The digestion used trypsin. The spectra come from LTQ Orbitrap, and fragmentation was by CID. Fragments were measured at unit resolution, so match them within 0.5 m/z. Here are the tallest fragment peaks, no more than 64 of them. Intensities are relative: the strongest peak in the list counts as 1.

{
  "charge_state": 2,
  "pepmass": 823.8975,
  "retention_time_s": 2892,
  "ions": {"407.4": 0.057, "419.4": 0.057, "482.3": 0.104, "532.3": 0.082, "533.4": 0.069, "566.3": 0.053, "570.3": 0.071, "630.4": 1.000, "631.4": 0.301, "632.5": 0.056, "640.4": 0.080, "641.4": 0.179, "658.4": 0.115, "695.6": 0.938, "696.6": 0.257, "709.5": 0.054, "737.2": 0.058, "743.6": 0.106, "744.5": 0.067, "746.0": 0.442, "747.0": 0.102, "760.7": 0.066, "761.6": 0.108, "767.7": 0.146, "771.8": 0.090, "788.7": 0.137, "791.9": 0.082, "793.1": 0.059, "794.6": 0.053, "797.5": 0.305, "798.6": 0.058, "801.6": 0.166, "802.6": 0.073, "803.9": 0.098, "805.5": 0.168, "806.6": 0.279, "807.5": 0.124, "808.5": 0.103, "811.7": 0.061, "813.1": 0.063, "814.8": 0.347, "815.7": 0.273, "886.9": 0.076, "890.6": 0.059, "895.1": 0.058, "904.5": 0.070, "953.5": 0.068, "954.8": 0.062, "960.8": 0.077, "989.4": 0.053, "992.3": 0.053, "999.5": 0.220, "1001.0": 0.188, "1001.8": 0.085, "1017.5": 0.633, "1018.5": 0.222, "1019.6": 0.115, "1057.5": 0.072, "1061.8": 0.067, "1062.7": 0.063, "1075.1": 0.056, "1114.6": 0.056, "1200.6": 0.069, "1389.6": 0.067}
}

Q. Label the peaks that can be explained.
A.
ion	m/z
y5	630.4
y12^2+	695.6
b10	1017.5
y13^2+	746.0
precursor-H2O^2+	814.8
y5 iso1	631.4
b10 iso1	1018.5
b10-H2O	999.5
y6	743.6
b9	904.5
y12	1389.6
y7	890.6
y3-NH3	419.4
b11	1114.6

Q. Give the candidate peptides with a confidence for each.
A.
1) GVTPDSAEM[Oxidation]LPPNFR, 99%

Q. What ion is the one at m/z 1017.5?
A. That's b10 at m/z 1017.5, in other words the first 10 residues (GVTPDSAEML), charge 1+.